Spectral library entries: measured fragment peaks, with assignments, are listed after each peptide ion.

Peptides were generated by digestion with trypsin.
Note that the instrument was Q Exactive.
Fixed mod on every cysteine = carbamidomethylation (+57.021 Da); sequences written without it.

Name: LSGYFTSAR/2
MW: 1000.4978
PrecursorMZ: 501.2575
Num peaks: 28
120.080 255 imm. F
126.774 97
127.368 100
129.102 159
136.076 806 imm. Y
147.112 117
157.133 248
158.092 125 y1-17
173.129 540 a2
175.119 559 y1
177.034 106
185.129 119
193.096 139
201.123 593 b2
240.133 173 b3-18
278.634 161
338.172 124
360.913 274
368.162 169 int(GYF)
378.927 243
434.236 321 y4
442.681 591
531.717 173
581.305 507 y5
665.171 178
688.157 159
801.388 999 y7
888.416 673 y8
Confidence: 99%

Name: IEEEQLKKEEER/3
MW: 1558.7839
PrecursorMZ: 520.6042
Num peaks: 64
101.070 263 imm. Q
102.056 359 imm. E
129.067 135
129.103 880
136.076 65
147.113 97
149.045 193
155.118 57
167.056 419
173.129 133
175.119 524 y1
183.113 144
195.077 127
201.123 112
213.087 110
215.139 545 a2
218.150 82
231.097 210 int(EE-28)
239.096 63
241.082 382 int(EE-18)
243.134 173 b2
258.109 209 int(EQ)
259.093 224 int(EE)
281.051 51
300.063 646
301.060 250
304.162 590 y2
344.977 125
346.975 108
359.027 78
369.141 210 int(EEQ-18)
370.127 158 int(EEE-18)
387.152 165 int(EEQ)
388.138 86 int(EEE)
416.038 94
433.207 217 y3
442.951 49
454.230 127
463.249 47
479.189 205
562.247 396 y4
594.818 213 y9^2+
597.118 755
612.299 79
673.313 57 y5-17
690.345 999 y5
690.947 183
715.352 59 y11-17^2+
719.051 95
724.858 70
770.367 148
818.438 931 y6
841.404 175
885.463 48
928.430 174
931.522 510 y7
1041.563 360 y8-18
1059.571 153 y8
1060.602 49
1170.611 243 y9-18
1299.653 330 y10-18
1317.669 646 y10
1428.694 575 y11-18
1446.717 625 y11
Confidence: 99%

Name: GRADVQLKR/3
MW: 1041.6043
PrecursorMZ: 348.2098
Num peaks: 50
101.070 83 imm. Q
102.056 11
112.088 18 imm. R-17
115.087 16
116.071 25
129.066 12
129.103 213
130.086 11
136.076 22
147.114 11
149.024 42
154.098 10
158.093 38 y1-17
164.608 15
172.109 10
175.120 336 y1
185.116 15
197.104 108 b2-17
197.128 16
200.601 13 b4^2+
214.130 66 b2
224.139 13
227.626 12
241.658 26
257.172 46 a3
263.678 14
268.141 33 b3-17
269.161 11
285.167 40 b3
286.188 31 y2-17
303.214 159 y2
326.145 14
328.210 150
369.226 49
383.167 17 b4-17
399.271 16 y3-17
400.195 999 b4
416.299 215 y3
443.459 18
471.271 139 a5
482.307 42
499.263 125 b5
510.306 19
516.292 129
526.346 12 y4-18
527.334 195 y4-17
544.358 63 y4
553.009 12
555.326 14
627.321 30 b6
Confidence: 99%

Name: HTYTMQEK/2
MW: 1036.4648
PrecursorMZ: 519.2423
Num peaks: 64
101.072 77 imm. Q
102.056 37 imm. E
104.054 69 imm. M
110.072 999 imm. H
129.103 142 y1-18
130.087 106 y1-17
136.076 19 imm. Y
147.113 90 y1
149.045 61
157.098 18
166.098 109
167.056 142
194.093 21
205.100 20 int(TM-28)
211.119 51 a2
221.104 22 b2-18
223.064 20
225.044 25
230.114 15 int(QE-28)
233.096 20 int(TM)
237.124 50 int(TY-28)
239.095 29
239.115 134 b2
240.136 18
247.108 24 int(TY-18)
258.108 42 int(QE)
258.145 79 y2-18
260.108 28 int(MQ)
265.118 50 int(TY)
276.156 37 y2
281.052 30
283.031 15
299.063 445
324.157 14
340.141 38
344.978 120
348.155 40 int(TYT-18)
358.149 27
359.029 60
361.155 20 int(TMQ)
366.165 43 int(TYT)
369.179 18
376.152 23
385.211 28
386.205 48 y3-18
387.188 97 y3-17
389.150 101 int(MQE)
404.216 23 y3
415.036 45
467.206 26
479.198 15
485.215 81 b4-18
500.221 12
503.229 57 b4
510.237 22 precursor-18^2+
535.257 45 y4
616.258 67 b5-18
633.280 18
634.275 34 b5
636.304 40 y5
651.301 14
744.318 35 b6-18
799.366 53 y6
900.417 44 y7
Confidence: 99%

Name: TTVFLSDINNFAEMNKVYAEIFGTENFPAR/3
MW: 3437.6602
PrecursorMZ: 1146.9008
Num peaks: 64
101.380 36
120.081 528 imm. F
129.102 157
130.086 184
136.076 78 imm. Y
175.108 171 a2
175.120 149 y1
185.093 766 b2-18
201.123 182 int(TV)
203.103 297 b2
219.149 242 int(VF-28)
226.119 97
228.134 61 int(IN)
229.093 70 int(NN)
233.165 158 int(FL-28)
239.139 35
243.146 74 int(NK)
247.144 150 int(VF)
261.159 144 int(FL)
280.164 48
284.161 999 b3-18
298.175 44
302.172 404 b3
316.150 103 int(LSD)
326.182 74 y3-17
330.183 35 int(TVF-18)
332.160 38
343.211 281 y3
344.199 40
348.194 121 int(TVF)
374.186 43 int(MNK)
421.245 90 a4
428.235 39
431.231 59 b4-18
443.641 115
449.243 86 b4
490.280 70 y4
515.328 136
562.301 39
604.319 237 y5
673.319 44
733.366 50 y6
734.379 42
755.353 44
834.411 99 y7
891.431 559 y8
928.780 47
961.480 51
1032.517 139
1038.499 861 y9
1151.569 235 y10
1280.620 370 y11
1351.659 478 y12
1365.695 88
1440.171 57
1497.713 53 y13-17
1514.738 541 y13
1516.712 89
1532.106 51
1596.761 67 y14-17
1613.815 106 y14
1614.769 100
1855.914 92 y16
2829.881 79
Confidence: 99%

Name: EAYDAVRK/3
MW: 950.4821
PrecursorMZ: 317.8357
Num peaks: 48
102.056 30 a1
102.129 10
107.050 12
110.061 29
112.088 14 imm. R-17
115.087 12
119.050 73
120.081 12
129.103 28 y1-18
130.087 27 y1-17
136.076 999 imm. Y
141.067 11
143.118 23
147.045 14
147.113 25 y1
155.082 279
158.093 11
159.077 75 int(DA-28)
173.092 22 a2
175.120 52
183.077 42 b2-18
187.072 29 int(DA)
207.113 110
233.093 59
239.150 25
242.156 13
251.103 53 int(YD-28)
274.188 81
279.098 59 int(YD)
286.189 38 y2-17
303.215 62 y2
327.214 18 int(AVR)
345.225 125
350.137 14 int(AYD)
384.272 11 y3-18
385.255 23 y3-17
402.284 171 y3
442.243 24 int(DAVR)
456.295 18 y4-17
460.253 155
473.321 357 y4
483.300 10
570.337 20 y5-18
571.325 35 y5-17
588.348 438 y5
706.387 20
733.396 14 y6-18
751.400 52
Confidence: 99%